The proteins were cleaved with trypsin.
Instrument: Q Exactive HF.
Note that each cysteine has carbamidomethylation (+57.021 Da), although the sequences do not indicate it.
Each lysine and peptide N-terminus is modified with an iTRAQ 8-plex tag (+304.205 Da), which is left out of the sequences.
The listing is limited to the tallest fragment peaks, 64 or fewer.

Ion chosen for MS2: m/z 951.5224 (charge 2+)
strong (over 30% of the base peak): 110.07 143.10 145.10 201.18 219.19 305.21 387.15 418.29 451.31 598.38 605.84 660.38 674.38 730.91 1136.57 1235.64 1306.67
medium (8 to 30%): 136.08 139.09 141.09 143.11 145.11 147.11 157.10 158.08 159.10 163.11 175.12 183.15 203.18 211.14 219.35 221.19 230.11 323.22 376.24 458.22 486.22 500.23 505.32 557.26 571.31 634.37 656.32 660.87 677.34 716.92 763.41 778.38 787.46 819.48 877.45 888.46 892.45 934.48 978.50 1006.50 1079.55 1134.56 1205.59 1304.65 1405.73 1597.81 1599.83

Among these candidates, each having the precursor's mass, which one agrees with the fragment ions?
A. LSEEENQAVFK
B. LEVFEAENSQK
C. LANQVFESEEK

Selected: A, LSEEENQAVFK.

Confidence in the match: almost certain
Peak assignments: 305.21 tag ion; 418.29 b1; 451.31 y1; 505.32 b2; 598.38 y2; 634.37 b3; 763.41 b4; 892.45 b5; 978.50 a6; 1006.50 b6; 1134.56 b7; 1205.59 b8; 1304.65 b9